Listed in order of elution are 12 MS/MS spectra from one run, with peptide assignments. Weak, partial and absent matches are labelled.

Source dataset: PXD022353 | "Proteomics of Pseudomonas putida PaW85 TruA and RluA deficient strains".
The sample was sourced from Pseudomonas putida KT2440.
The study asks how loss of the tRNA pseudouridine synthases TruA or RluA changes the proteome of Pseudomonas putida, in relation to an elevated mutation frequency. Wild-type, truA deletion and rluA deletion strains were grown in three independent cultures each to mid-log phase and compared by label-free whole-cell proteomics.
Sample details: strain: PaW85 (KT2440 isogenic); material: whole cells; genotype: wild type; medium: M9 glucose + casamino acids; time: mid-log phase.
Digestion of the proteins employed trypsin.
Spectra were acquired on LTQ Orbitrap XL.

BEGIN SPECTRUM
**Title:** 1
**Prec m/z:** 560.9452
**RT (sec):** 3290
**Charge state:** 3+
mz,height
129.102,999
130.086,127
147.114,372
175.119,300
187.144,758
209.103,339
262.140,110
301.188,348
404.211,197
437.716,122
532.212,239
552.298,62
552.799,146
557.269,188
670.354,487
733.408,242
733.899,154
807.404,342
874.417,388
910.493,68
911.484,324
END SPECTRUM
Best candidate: RVDGELHPSEAVEDK
Posterior probability: 0.90
Matched intensity: 47%; Source protein: ATP/GTP-binding protein of the AAA+ family (PP_1876, Q88LQ3)
Assigned peaks:
- y1-H2O, 129.102
- b6, 670.354
- y8, 874.417
- y1, 147.114
- b7++, 404.211
- b5, 557.269
- y1-NH3, 130.086
- y8++, 437.716
- y2, 262.140

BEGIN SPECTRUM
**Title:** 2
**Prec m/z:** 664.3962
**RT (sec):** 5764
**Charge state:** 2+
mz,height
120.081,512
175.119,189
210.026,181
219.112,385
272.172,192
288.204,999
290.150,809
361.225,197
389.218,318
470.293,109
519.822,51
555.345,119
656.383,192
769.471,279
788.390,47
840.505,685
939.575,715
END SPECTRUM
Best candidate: FAAVVALQKQPR
Posterior probability: 0.99
Matched intensity: 79%; Source protein: Small ribosomal subunit protein uS14 (rpsN, Q88QM2)
Assigned peaks:
- b3, 290.150
- y8, 939.575
- y7, 840.505
- immonium F, 120.081
- b2, 219.112
- b4, 389.218
- y6, 769.471
- a4, 361.225
- y2, 272.172
- y5, 656.383
- y1, 175.119
- y10++, 555.345
- y8++, 470.293
- y9++, 519.822

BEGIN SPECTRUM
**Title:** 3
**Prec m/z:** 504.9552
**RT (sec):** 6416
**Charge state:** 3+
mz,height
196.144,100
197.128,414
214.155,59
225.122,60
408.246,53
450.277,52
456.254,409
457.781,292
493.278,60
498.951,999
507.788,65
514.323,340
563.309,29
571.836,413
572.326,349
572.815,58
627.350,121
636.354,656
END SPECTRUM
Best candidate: QLEDIVNREIRK
Posterior probability: 0.90
Matched intensity: 66%; Source protein: Alanine--tRNA ligase (alaS, Q88EI8)
Assigned peaks:
- parent-H2O+++, 498.951
- y10++, 636.354
- y9++, 571.836
- y8++, 514.323
- y7++, 457.781
- y10-H2O++, 627.350
- b2-NH3, 225.122
- a2, 214.155
- y6++, 408.246

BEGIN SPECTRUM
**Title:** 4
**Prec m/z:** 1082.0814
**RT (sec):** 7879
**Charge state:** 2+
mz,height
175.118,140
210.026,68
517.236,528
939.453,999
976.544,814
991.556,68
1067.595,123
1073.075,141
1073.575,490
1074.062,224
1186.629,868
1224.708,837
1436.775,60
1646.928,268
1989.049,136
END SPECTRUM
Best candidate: SGRSEPLPDAQGNVILPSAVR
Posterior probability: 0.60
Alternative assignments: something else (confidence 0.40)
Assigned peaks:
- b9, 939.453
- y12, 1224.708
- b5, 517.236
- parent-NH3++, 1073.575
- y16, 1646.928
- parent-H2O++, 1073.075
- y1, 175.118
- b20, 1989.049
- y14, 1436.775

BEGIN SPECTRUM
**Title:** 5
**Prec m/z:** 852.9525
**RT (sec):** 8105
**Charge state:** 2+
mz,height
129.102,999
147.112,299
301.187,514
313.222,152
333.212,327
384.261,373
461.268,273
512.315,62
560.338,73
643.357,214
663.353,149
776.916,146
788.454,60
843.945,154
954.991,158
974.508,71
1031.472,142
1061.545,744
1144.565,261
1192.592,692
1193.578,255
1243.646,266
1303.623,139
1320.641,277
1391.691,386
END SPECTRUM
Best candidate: KALAQMSADDIVQSVK selected as M+1
Posterior probability: 0.90
Matched intensity: 83%
Assigned peaks:
- y1-H2O, 129.102
- y10, 1061.545
- y11, 1192.592
- y13, 1391.691
- b4, 384.261
- y3, 333.212
- y1, 147.112
- y12, 1320.641
- y4, 461.268
- b12, 1243.646
- b11, 1144.565
- b6, 643.357
- parent-NH3++, 843.945
- b3, 313.222
- b10, 1031.472
- y12-NH3, 1303.623
- y5, 560.338
- y9, 974.508
- b5, 512.315
- y7, 788.454

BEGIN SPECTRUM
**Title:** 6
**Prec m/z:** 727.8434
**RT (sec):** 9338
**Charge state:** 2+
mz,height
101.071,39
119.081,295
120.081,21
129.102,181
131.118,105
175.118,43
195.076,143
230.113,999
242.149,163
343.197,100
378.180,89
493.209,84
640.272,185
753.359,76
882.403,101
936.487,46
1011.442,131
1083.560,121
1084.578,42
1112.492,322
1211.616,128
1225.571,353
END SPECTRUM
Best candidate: TQLTEEIFDC[Carbamidomethyl]AK
Posterior probability: 0.99
Matched intensity: 76%; Source protein: D-3-phosphoglycerate dehydrogenase (serA, Q88CM5)
Assigned peaks:
- b2, 230.113
- y10, 1225.571
- y9, 1112.492
- y5, 640.272
- y1-H2O, 129.102
- int(QL), 242.149
- y8, 1011.442
- y7, 882.403
- b3, 343.197
- y3, 378.180
- y4, 493.209
- y6, 753.359
- immonium Q, 101.071
- immonium F, 120.081

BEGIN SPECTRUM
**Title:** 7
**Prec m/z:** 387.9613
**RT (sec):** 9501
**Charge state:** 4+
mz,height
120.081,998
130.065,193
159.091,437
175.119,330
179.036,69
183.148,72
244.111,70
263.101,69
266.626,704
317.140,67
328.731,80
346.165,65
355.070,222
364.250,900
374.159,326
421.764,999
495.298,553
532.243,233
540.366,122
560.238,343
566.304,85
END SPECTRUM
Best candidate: RC[Carbamidomethyl]GWFDAVILRR
Posterior probability: 0.99
Matched intensity: 80%; Source protein: Adenylosuccinate synthetase (purA, Q88DD8)
Assigned peaks:
- y7++, 421.764
- immonium F, 120.081
- y6++, 364.250
- y8++, 495.298
- immonium W, 159.091
- b4, 560.238
- y1, 175.119
- b3, 374.159
- a4, 532.243
- y4-NH3, 540.366
- y5++, 328.731
- int(FD), 263.101
- b2, 317.140
- a3, 346.165

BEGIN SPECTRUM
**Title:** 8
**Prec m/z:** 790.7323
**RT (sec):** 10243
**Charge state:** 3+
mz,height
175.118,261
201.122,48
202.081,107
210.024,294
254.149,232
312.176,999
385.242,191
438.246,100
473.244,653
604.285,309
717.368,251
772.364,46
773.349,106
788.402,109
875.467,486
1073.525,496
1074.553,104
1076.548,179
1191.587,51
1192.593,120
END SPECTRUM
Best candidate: VTALVC[Carbamidomethyl]TPNLNNPTSALMPNSR
Posterior probability: 0.90
Matched intensity: 52%; Source protein: Transcriptional regulator, GntR family (PP_4429, Q88EM5)
Assigned peaks:
- y4, 473.244
- y10, 1073.525
- y5, 604.285
- y1, 175.118
- y6, 717.368
- b3-H2O, 254.149
- b4, 385.242
- y7, 788.402
- int(NS), 202.081
- b2, 201.122

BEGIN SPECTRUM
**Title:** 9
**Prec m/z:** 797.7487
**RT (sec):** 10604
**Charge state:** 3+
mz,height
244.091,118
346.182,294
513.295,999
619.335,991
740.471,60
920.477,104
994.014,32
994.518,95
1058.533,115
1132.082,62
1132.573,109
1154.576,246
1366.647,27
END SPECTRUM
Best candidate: KFEFSSLVTDPDIRVPVDGNR
Posterior probability: 0.90
Matched intensity: 88%; Source protein: Helicase HerA central domain-containing protein (PP_4448, Q88EL4)
Assigned peaks:
- y9++, 513.295
- y11++, 619.335
- y3, 346.182
- b10, 1154.576
- y19++, 1058.533
- y17++, 920.477
- y20++, 1132.082
- y18++, 994.014
- b12, 1366.647

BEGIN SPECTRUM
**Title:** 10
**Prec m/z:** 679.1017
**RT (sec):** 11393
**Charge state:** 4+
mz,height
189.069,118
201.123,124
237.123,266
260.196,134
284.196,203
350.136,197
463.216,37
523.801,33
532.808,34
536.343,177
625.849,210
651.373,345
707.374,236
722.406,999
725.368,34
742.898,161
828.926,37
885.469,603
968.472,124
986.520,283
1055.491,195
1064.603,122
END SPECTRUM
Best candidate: LGIVKEHTSVWYADGATYADYLLK
Posterior probability: 0.99
Matched intensity: 82%; Source protein: Small ribosomal subunit protein uS3 (rpsC, Q88QM9)
Assigned peaks:
- y6, 722.406
- y7, 885.469
- y5, 651.373
- y8, 986.520
- b12++, 707.374
- b11++, 625.849
- b3, 284.196
- int(YAD), 350.136
- y4, 536.343
- b13++, 742.898
- y2, 260.196
- b10, 1064.603
- int(ADYL), 463.216
- b15++, 828.926
- b10++, 532.808
- b10-H2O++, 523.801

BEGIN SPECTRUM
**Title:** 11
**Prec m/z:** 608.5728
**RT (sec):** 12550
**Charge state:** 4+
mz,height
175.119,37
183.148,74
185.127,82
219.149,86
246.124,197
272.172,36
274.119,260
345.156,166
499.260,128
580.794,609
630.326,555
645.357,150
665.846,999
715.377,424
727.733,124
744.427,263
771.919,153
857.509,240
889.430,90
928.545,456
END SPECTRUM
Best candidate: ALLDSPYEIVAVYTQPDRPAGR
Posterior probability: 0.90
Matched intensity: 60%; Source protein: Methionyl-tRNA formyltransferase (fmt, Q88RR2)
Assigned peaks:
- y12++, 665.846
- y10++, 580.794
- y11++, 630.326
- y13++, 715.377
- y14++, 771.919
- y9++, 499.260
- b8, 889.430
- b2, 185.127
- y1, 175.119

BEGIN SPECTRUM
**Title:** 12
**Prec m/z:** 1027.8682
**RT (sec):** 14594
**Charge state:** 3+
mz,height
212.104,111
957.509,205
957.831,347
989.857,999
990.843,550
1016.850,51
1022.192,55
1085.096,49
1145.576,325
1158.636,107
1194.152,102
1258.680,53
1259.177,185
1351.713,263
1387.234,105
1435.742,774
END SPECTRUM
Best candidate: NPPAGEEAFLVDLITNRVPPGVDEAAYVK
Posterior probability: 0.90
Matched intensity: 74%; Source protein: Aconitate hydratase B (acnB, Q88KF1)
Assigned peaks:
- y28+++, 989.857
- y27++, 1435.742
- y11, 1145.576
- y25++, 1351.713
- y27+++, 957.509
- b2, 212.104
- y21++, 1158.636
- y26++, 1387.234
- y22++, 1194.152
- parent-NH3+++, 1022.192
- y23++, 1258.680
- y20++, 1085.096